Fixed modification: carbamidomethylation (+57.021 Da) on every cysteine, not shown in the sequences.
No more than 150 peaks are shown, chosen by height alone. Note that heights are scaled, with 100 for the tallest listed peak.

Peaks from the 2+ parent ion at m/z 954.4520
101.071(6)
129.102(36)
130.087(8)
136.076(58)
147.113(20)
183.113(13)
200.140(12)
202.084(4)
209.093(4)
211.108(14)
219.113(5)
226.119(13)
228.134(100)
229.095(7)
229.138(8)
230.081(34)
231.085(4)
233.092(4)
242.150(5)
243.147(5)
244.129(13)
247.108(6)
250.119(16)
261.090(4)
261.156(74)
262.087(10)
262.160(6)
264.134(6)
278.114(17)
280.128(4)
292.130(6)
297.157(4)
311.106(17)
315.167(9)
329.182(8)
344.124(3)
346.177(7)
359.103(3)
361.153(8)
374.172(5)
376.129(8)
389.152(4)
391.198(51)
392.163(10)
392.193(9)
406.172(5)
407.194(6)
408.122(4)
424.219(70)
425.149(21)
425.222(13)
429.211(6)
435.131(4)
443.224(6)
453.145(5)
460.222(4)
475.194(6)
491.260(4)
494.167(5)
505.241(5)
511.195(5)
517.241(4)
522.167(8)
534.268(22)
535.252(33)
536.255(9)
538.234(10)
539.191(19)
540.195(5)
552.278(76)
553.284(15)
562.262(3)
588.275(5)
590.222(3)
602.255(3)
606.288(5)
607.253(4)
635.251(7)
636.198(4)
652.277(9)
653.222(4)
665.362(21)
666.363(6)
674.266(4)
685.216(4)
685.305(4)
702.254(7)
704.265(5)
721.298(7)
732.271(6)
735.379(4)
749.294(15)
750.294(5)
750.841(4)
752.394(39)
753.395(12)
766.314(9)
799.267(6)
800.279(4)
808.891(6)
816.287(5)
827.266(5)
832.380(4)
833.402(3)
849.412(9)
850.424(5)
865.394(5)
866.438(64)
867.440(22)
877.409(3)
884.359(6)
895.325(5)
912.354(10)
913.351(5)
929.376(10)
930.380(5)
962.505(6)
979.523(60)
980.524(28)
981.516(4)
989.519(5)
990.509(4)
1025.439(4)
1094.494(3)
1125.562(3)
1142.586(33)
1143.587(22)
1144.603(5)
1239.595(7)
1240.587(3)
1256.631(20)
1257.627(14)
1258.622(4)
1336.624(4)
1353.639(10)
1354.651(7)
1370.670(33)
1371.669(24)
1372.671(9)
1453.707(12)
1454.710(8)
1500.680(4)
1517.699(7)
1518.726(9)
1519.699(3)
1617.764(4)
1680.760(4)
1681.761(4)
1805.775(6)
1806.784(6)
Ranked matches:
1. INYM(+15.99)NNYLNSIQYNK 0.99
Elemental formula: C84H126N22O27S
Theoretical neutral mass: 1906.8883 Da
Mass error: +0.6 ppm
Matched intensity: 79%
Backbone bonds with an ion: 13 of 14
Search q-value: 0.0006
Organism: Plasmodium falciparum
Precursor neutral mass: 1906.889 Da
Order not fixed by the main ion series: I1-N2
Interpreted peaks:
| m/z | ion |
|---|---|
| 228.13 | b2 |
| 552.28 | y4 |
| 261.16 | y2 |
| 424.22 | y3 |
| 866.44 | y7 |
| 979.52 | y8 |
| 136.08 | immonium Y |
| 391.20 | b3 |
| 752.39 | y6 |
| 129.10 | y1-H2O |
| 535.25 | y4-NH3 |
| 1142.59 | y9 |
| 1370.67 | y11 |
| 980.52 | y8 isotope |
| 1371.67 | y11 isotope |
| 534.27 | y4-H2O |
| 867.44 | y7 isotope |
| 1143.59 | y9 isotope |
| 425.15 | internal NYM(+15.99) |
| 665.36 | y5 |
| 147.11 | y1 |
| 1256.63 | y10 |
| 539.19 | internal NYM(+15.99)N |
| 278.11 | internal NY |
| 311.11 | internal YM(+15.99) |
| 250.12 | internal NY-CO |
| 749.29 | b6-NH3 |
| 553.28 | y4 isotope |
| 1257.63 | y10 isotope |
| 211.11 | b2-NH3 |
| 244.13 | y2-NH3 |
| 425.22 | y3 isotope |
| 753.40 | y6 isotope |
| 1453.71 | y12-CH4SO |
| 200.14 | a2 |
| 538.23 | b4 |
| 262.09 | internal M(+15.99)N |
| 1353.64 | y11-NH3 |
| 929.38 | b7 |
| 912.35 | b7-NH3 |
| 652.28 | b5 |
| 315.17 | internal LNS |
| 849.41 | y7-NH3 |
| 536.26 | y4-NH3 isotope |
| 1372.67 | y11 2nd isotope |
| 766.31 | b6 |
| 1454.71 | y12-CH4SO isotope |
| 376.13 | internal M(+15.99)NN |
| 130.09 | y1-NH3 |
| 229.14 | b2 isotope |
| 329.18 | internal SIQ |
| 1239.60 | y10-NH3 |
| 1354.65 | y11-NH3 isotope |
| 1517.70 | y12 |
| 635.25 | b5-NH3 |
| 229.10 | internal NN |
| 443.22 | internal NSIQ |
| 666.36 | y5 isotope |
| 101.07 | immonium Q |
| 407.19 | y3-NH3 |
| 292.13 | internal QY |
| 262.16 | y2 isotope |
| 264.13 | internal QY-CO |
| 406.17 | internal QYN |
| 750.29 | b6-NH3 isotope |
| 374.17 | b3-NH3 |
| 242.15 | internal IQ |
| 243.15 | y2-H2O |
| 913.35 | b7-NH3 isotope |
| 505.24 | internal NNYL |
| 540.20 | internal NYM(+15.99)N isotope |
| 930.38 | b7 isotope |
| 588.28 | b5-CH4SO |
| 1680.76 | y13 |
| 297.16 | internal LNS-H2O |
| 1025.44 | b8-NH3 |
| 832.38 | y13-NH3^2+ |
| 202.08 | internal NS |
| 1258.62 | y10 2nd isotope |
| 750.84 | y12-NH3^2+ |
| 1681.76 | y13 isotope |
| 1500.68 | y12-NH3 |
| 1125.56 | y9-NH3 |

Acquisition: The sample was taken from Plasmodium falciparum 3D7. The sample: material: schizonts (in human erythrocytes); extract: anti-HA immunoprecipitate, SDS-PAGE gel band; fraction: gel band I. The peptides result from digestion with trypsin. The mass spectrometer used was Orbitrap Fusion Lumos, with HCD as the fragmentation method.